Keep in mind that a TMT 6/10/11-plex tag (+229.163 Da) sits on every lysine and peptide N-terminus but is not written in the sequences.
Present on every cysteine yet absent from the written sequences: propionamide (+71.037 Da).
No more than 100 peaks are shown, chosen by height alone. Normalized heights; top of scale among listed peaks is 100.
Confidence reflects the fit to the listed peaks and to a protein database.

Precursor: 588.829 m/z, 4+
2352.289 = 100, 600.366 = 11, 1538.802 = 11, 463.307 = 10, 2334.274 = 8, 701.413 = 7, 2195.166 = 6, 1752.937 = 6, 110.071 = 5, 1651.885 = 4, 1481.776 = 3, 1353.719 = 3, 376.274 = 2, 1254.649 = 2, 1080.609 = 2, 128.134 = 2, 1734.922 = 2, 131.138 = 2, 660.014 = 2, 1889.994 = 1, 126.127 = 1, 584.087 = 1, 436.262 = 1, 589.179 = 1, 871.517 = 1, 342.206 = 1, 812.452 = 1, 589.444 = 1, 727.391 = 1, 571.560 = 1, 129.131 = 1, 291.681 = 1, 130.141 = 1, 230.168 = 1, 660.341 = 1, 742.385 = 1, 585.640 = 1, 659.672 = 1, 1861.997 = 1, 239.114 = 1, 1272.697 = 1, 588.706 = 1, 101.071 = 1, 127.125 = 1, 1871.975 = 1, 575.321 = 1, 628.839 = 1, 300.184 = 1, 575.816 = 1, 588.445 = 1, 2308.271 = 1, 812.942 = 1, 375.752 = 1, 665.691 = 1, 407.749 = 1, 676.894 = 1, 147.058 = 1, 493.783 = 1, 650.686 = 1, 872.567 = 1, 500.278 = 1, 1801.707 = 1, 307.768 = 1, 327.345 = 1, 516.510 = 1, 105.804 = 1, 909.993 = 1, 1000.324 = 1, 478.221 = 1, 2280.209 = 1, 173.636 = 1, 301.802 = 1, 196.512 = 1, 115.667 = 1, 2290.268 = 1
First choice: KYNTDCVQGLTHSK
Assignment confidence: firm, 99%
Formula: C94[13C]12H173N24[15N]3O30S
Theoretical neutral mass: 2351.2876 Da
Explained intensity: 83%
Protein match: Sodium/potassium-transporting ATPase subunit alpha-3 (Atp1a3, Q6PIC6)
Protein positions: 44-57
Taxon: Mus musculus
Observed mass: 2351.287 Da
Peaks accounted for: 376.274 y1, 463.307 y2, 600.366 y3, 701.413 y4, 407.749 y5^2+, 871.517 y6, 436.262 y6^2+, 1272.697 y9, 375.752 b2^2+, 1080.609 b5, 1254.649 b6, 1353.719 b7, 1481.776 b8, 1538.802 b9, 1651.885 b10, 1752.937 b11, 1889.994 b12, 659.672 b13^3+, 291.681 y3-18^2+, 342.206 y4-18^2+, 1734.922 b11-18, 1871.975 b12-18, 1861.997 a12, 2352.289 p, 101.071 Imm-Q, 110.071 Imm-H, 230.168 intact tag, 126.127 reporter ion, 127.125 reporter ion, 128.134 reporter ion, 129.131 reporter ion, 130.141 reporter ion, 131.138 reporter ion

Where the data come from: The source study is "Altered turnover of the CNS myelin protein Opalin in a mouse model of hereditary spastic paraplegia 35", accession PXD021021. The sample derives from Mus musculus. Conditions of this sample: material: brain myelin; mixed conditions: wild type and FA2H knockout at 6, 13 and 17 months. Protease for the digest: trypsin. Tandem mass spectra were obtained on LTQ Orbitrap Velos. The software merged each recognised isotope cluster into one peak at charge 1.